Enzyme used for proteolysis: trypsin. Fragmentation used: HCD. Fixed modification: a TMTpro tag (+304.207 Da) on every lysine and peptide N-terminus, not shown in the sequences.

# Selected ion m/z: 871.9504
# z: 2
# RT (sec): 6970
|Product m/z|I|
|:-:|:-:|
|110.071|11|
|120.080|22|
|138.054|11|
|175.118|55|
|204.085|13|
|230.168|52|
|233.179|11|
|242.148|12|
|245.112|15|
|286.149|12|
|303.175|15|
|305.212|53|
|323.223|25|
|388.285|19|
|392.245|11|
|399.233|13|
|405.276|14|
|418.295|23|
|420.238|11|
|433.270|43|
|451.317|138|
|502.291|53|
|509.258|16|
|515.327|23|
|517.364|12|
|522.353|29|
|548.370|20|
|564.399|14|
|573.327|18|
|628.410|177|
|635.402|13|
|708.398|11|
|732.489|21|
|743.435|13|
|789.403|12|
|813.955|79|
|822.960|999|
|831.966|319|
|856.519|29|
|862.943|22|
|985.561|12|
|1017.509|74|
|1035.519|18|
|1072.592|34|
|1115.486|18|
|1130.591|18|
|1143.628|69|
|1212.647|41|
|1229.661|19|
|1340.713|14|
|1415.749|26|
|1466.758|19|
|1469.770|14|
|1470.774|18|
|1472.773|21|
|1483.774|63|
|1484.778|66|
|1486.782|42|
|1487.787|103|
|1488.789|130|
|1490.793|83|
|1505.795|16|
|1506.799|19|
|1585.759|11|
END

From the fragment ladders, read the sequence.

The neutral mass calculated from the precursor m/z 871.9504 and charge 2+ is 1741.886 Da.

The y ladder begins at 19.018 (water plus a proton) and is read from the C-terminus:
y1 175.118: +156.100 = R
y2 303.175: +128.057 = Q
y4 515.327: +212.152 = a gap that may be L/I + V (this step gives no order)
y5 628.410: +113.083 = L/I
y6 743.435: +115.025 = D
y7 856.519: +113.084 = L/I
y8 985.561: +129.042 = E
y9 1072.592: +87.031 = S
y10 1143.628: +71.036 = A
Subtract the last y ion from the whole peptide (MH+): 599.27 = a gap that this step does not resolve

Series: b; read from: N-terminus; start: a proton (1.007):
b1 433.270: +432.263 = Q with the terminal +304.21
b? 1115.486: +682.216 = a gap that this step does not resolve

Joining the ladders at b 433.270 and y 1143.628: 167.00 = S(+79.97)

Reading, N- to C-terminus: QS(+79.97)ASELDL<gap 212.152>QR (unresolved stretches are given as masses). Leu and Ile weigh the same, so both are written L.

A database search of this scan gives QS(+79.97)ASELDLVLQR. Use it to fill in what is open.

Gap 212.152 -> VL (212.152)
Whole peptide: calculated 1741.894 Da, measured 1741.886.

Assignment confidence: near certain
Peaks accounted for:
y1: 175.118
LQ internal: 242.148
y2-NH3: 286.149
y2: 303.175
intact tag: 305.212
y3-NH3: 399.233
a1: 405.276
b1: 433.270
b2-H3PO4: 502.291
y4: 515.327
b3-H3PO4: 573.327
y5: 628.410
y6: 743.435
b5-H3PO4: 789.403
parent-H3PO4++: 822.960
y7: 856.519
parent-H2O++: 862.943
y8: 985.561
b7-H3PO4: 1017.509
y9: 1072.592
b7: 1115.486
b8-H3PO4: 1130.591
y10: 1143.628
y11-H3PO4: 1212.647
b9-H3PO4: 1229.661